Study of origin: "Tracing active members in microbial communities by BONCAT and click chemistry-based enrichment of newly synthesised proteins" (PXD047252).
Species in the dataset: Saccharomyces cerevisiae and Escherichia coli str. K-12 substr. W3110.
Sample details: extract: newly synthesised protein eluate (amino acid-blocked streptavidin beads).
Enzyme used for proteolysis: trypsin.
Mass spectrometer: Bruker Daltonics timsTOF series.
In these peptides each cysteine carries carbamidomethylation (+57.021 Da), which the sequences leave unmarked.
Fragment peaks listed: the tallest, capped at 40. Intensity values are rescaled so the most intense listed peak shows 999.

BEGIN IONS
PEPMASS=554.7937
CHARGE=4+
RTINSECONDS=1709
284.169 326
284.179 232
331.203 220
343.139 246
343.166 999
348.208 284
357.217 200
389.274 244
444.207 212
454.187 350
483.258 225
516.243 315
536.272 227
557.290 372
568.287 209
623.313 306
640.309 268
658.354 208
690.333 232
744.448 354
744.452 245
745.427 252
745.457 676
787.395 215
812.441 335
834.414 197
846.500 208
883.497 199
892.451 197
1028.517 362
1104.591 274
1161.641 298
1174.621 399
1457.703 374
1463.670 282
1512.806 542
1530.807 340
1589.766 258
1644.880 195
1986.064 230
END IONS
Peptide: TEGGVEIEKVAEETPHLIHK
Match probability: 90%
Mods: none
Elemental formula: C97H158N26O33
Monoisotopic mass: 2215.1485 Da
Precursor mass error: -1.2 ppm
Protein match: Succinate--CoA ligase [ADP-forming] subunit beta (sucC, P0A838)
Protein positions: 127-146
Protein's organism: Escherichia coli
Precursor neutral mass: 2215.146 Da
Specificity: one end was not made by the enzyme
Residues the ladder does not order: T1-E2, G3-V5, E6-I7, E8-V10, E12-T14, P15-I18, H19-K20
What each peak is: y(2) at 284.169, b(5) at 444.207, b(11)++ at 557.290, y(6) at 744.452, y(10) at 1174.621, y(13)-H2O at 1512.806, y(13) at 1530.807, y(18) at 1986.064